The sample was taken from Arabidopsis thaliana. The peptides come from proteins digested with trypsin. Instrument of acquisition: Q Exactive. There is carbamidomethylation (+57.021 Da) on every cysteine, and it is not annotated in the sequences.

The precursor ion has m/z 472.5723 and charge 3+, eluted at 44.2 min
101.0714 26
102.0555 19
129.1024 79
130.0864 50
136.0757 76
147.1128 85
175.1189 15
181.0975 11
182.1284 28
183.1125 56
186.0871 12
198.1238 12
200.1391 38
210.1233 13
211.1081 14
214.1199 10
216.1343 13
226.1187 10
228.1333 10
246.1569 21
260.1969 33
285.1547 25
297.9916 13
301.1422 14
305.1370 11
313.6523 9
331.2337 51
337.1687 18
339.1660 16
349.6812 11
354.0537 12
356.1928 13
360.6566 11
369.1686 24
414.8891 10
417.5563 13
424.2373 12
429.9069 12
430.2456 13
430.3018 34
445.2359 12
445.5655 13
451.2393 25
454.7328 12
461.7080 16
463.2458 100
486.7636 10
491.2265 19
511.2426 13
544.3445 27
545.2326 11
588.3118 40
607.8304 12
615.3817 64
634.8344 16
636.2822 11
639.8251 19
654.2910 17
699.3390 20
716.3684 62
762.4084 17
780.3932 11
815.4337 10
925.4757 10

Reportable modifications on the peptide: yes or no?
Yes. Present: oxidation on M1 and oxidation on M6.

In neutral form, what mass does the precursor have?
Neutral mass = 3 × (m/z − 1.00728) = 1414.695 Da.

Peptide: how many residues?
Peptide length = 12 residues.

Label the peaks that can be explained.
y1+ +K 147.1128
y2+ +L 260.1969
y3+ +A 331.2337
y4+ +V 430.3018
y5+ +N 544.3445
y6+ +A 615.3817
y7+ +M(ox) 762.4084
y8+ +Y 925.4757
y8++ 463.2458
y11++ +SKQ 634.8344
b4+ 491.2265
b5+ +Y 654.2910
y1-H2O+ 129.1024
y1-NH3+ 130.0864
y8-NH3++ 454.7328
b5-H2O+ 636.2822
parent-CH4SO+++ 451.2393
int(AN) 186.0871
int(SK-H2O) 198.1238
int(NV) 214.1199
int(SK) 216.1343
int(ANV) 285.1547
int(ANVA) 356.1928
Q immonium 101.0714
Y immonium 136.0757

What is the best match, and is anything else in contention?
M(ox)SKQYM(ox)ANVALK (confident)

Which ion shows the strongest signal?
The m/z 463.2458 peak is y8++, meaning the last 8 residues (YMANVALK), charge 2+.

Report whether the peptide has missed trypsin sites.
Missed cleavages: 1; C-terminal to K3.

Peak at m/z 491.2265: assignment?
The peak at m/z 491.2265 belongs to b4+, i.e. the first 4 residues (MSKQ), charge 1+.

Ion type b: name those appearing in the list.
b4 and b5.